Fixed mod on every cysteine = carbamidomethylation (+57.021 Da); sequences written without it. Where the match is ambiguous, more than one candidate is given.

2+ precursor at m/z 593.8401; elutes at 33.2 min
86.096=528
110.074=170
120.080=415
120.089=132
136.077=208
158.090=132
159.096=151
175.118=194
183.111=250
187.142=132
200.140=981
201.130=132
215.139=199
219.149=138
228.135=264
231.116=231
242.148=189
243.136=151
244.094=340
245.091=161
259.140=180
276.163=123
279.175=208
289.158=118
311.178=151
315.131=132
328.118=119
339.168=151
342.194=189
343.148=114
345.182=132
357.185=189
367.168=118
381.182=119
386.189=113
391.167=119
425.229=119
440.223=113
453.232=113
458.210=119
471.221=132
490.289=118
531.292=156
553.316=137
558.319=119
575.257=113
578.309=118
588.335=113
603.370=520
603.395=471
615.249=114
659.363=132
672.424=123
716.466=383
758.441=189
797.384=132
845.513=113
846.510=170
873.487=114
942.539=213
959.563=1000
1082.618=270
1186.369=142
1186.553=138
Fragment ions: imm. L/I (86.096), y1-NH3 (158.090), y1 (175.118), a2 (200.140), b2 (228.135), y2-NH3 (259.140), y2 (276.163), b4 (471.221), y4 (490.289), y6 (716.466), y7 (845.513), y8-NH3 (942.539), y8 (959.563)
Candidates, best first:
#1 NINEILTITR, probability 99%
PTMs: none
Molecular formula: C51H91N15O17
Theoretical neutral mass: 1185.6717 Da
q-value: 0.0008
Neutral mass: 1185.666 Da
Stretches of unproven order: N1-I2, T7-I8

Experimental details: Organism(s): Schistosoma haematobium. Experimental condition: run type: fraction series; strain: Egyptian strain; extract: OFFGEL fraction, trypsin digest; fraction: 8. The digestion used trypsin. Instrument for these spectra: TripleTOF 5600.